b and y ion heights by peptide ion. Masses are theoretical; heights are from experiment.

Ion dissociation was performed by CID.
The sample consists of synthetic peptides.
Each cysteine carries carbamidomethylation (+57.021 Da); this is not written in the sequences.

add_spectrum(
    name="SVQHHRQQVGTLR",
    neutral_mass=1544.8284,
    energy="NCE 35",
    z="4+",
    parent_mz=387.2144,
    ms2=[(175.119, 43, "y1"), (187.108, 139, "b2"), (195.129, 19, "y3++"), (197.100, 5, "b5+++"), (223.640, 8, "y4++"), (249.133, 35, "b6+++"), (273.174, 12, "y5++"), (288.203, 56, "y2"), (291.819, 6, "b7+++"), (295.146, 8, "b5++"), (315.166, 19, "b3"), (319.858, 2, "y8+++"), (334.506, 311, "b8+++"), (337.203, 13, "y6++"), (367.528, 183, "b9+++"), (373.196, 49, "b6++"), (386.536, 1, "b10+++"), (389.251, 1, "y3"), (401.233, 5, "y7++"), (411.230, 148, "y10+++"), (420.218, 19, "b11+++"), (437.226, 29, "b7++"), (446.272, 346, "y4"), (452.225, 25, "b4"), (453.917, 1000, "y11+++"), (457.913, 63, "b12+++"), (479.283, 78, "y8++"), (486.939, 275, "y12+++"), (501.255, 300, "b8++"), (545.341, 20, "y5"), (547.812, 119, "y9++"), (550.789, 42, "b9++"), (579.300, 43, "b10++"), (589.284, 3, "b5"), (616.342, 13, "y10++"), (629.824, 6, "b11++"), (673.399, 1, "y6"), (686.366, 2, "b12++"), (729.905, 1, "y12++"), (745.385, 1, "b6"), (801.458, 3, "y7")]
)

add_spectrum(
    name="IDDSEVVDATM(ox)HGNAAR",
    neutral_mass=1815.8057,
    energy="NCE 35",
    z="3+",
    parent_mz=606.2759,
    ms2=[(175.119, 8, "y1"), (216.122, 1, "y4++"), (229.118, 213, "b2"), (246.156, 2, "y2"), (313.162, 4, "y6++"), (317.193, 3, "y3"), (344.145, 37, "b3"), (386.680, 8, "y7++"), (431.177, 37, "b4"), (431.236, 37, "y4"), (437.203, 27, "y8++"), (488.258, 15, "y5"), (530.235, 139, "y10++"), (560.220, 83, "b5"), (579.770, 474, "y11++"), (625.316, 10, "y6"), (629.304, 454, "y12++"), (659.288, 59, "b6"), (665.285, 7, "b12++"), (693.796, 248, "b13++"), (693.825, 248, "y13++"), (737.341, 197, "y14++"), (758.357, 29, "b7"), (772.352, 10, "y7"), (786.336, 75, "b15++"), (794.855, 1000, "y15++"), (852.368, 470, "y16++"), (873.384, 25, "b8"), (873.400, 25, "y8"), (944.421, 21, "b9"), (944.437, 21, "y9"), (1059.464, 6, "y10"), (1158.532, 1, "y11"), (1192.504, 1, "b11")]
)

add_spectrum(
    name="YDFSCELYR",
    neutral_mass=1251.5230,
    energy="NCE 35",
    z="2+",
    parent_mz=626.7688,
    ms2=[(175.119, 2, "y1"), (279.098, 425, "b2"), (338.182, 584, "y2"), (370.673, 28, "y5++"), (414.189, 10, "y6++"), (426.166, 189, "b3"), (451.266, 210, "y3"), (487.724, 588, "y7++"), (513.198, 138, "b4"), (545.237, 23, "y8++"), (580.309, 316, "y4"), (673.229, 71, "b5"), (740.340, 644, "y5"), (802.271, 72, "b6"), (827.372, 946, "y6"), (915.355, 286, "b7"), (974.440, 1000, "y7"), (1078.419, 84, "b8"), (1089.467, 130, "y8")]
)

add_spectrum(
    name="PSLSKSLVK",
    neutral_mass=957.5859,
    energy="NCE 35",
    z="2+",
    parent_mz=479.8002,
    ms2=[(147.113, 119, "y1"), (185.092, 261, "b2"), (246.181, 65, "y2"), (298.176, 113, "b3"), (331.216, 23, "y6++"), (357.213, 40, "b7++"), (359.265, 32, "y3"), (385.208, 103, "b4"), (387.758, 236, "y7++"), (406.747, 36, "b8++"), (431.274, 864, "y8++"), (446.297, 244, "y4"), (513.303, 177, "b5"), (574.392, 235, "y5"), (600.335, 30, "b6"), (661.424, 881, "y6"), (713.419, 139, "b7"), (774.508, 1000, "y7"), (812.488, 972, "b8"), (861.540, 572, "y8")]
)

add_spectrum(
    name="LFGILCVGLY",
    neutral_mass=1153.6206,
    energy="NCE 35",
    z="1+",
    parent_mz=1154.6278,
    ms2=[(352.187, 2, "y3"), (431.265, 28, "b4"), (451.255, 22, "y4"), (544.349, 39, "b5"), (611.286, 131, "y5"), (704.380, 89, "b6"), (724.370, 88, "y6"), (803.448, 274, "b7"), (837.454, 16, "y7"), (860.470, 529, "b8"), (894.475, 80, "y8"), (973.554, 1000, "b9"), (1041.544, 20, "y9")]
)

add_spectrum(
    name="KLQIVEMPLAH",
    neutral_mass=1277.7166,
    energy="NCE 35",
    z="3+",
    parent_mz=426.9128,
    ms2=[(156.077, 42, "y1"), (219.129, 324, "y4++"), (227.114, 35, "y2"), (242.168, 26, "b4++"), (242.186, 26, "b2"), (284.649, 120, "y5++"), (291.702, 285, "b5++"), (340.198, 125, "y3"), (349.171, 81, "y6++"), (356.224, 152, "b6++"), (370.245, 60, "b3"), (398.705, 70, "y7++"), (421.744, 1, "b7++"), (437.251, 1000, "y4"), (455.247, 43, "y8++"), (470.270, 33, "b8++"), (483.329, 323, "b4"), (519.276, 18, "y9++"), (526.812, 11, "b9++"), (562.331, 6, "b10++"), (568.291, 214, "y5"), (575.818, 10, "y10++"), (582.397, 167, "b5"), (697.334, 333, "y6"), (711.440, 578, "b6"), (796.402, 5, "y7"), (842.480, 104, "b7"), (909.486, 1, "y8"), (939.533, 1, "b8"), (1052.617, 1, "b9")]
)

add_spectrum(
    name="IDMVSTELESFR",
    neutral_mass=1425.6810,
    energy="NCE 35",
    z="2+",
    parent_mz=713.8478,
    ms2=[(229.118, 27, "b2"), (322.187, 60, "y2"), (360.159, 190, "b3"), (409.219, 292, "y3"), (441.222, 23, "y7++"), (459.227, 215, "b4"), (534.272, 4, "y9++"), (538.262, 252, "y4"), (546.259, 37, "b5"), (599.792, 190, "y10++"), (647.307, 39, "b6"), (651.346, 257, "y5"), (657.306, 9, "y11++"), (776.349, 110, "b7"), (780.389, 155, "y6"), (881.436, 283, "y7"), (889.434, 125, "b8"), (968.468, 1000, "y8"), (1018.476, 184, "b9"), (1067.537, 204, "y9"), (1105.508, 45, "b10"), (1198.577, 94, "y10"), (1252.577, 26, "b11"), (1313.604, 26, "y11")]
)

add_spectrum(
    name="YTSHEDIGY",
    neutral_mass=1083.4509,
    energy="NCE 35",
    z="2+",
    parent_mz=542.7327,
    ms2=[(182.081, 373, "y1"), (239.103, 515, "y2"), (245.108, 4, "b4++"), (265.118, 50, "b2"), (309.630, 4, "b5++"), (352.150, 45, "b3"), (352.187, 45, "y3"), (367.143, 6, "b6++"), (367.161, 6, "y6++"), (423.685, 15, "b7++"), (452.196, 222, "b8++"), (461.201, 62, "y8++"), (467.214, 27, "y4"), (489.209, 50, "b4"), (596.256, 28, "y5"), (618.252, 41, "b5"), (733.279, 134, "b6"), (733.315, 134, "y6"), (820.347, 142, "y7"), (846.363, 1000, "b7"), (903.384, 881, "b8"), (921.395, 48, "y8")]
)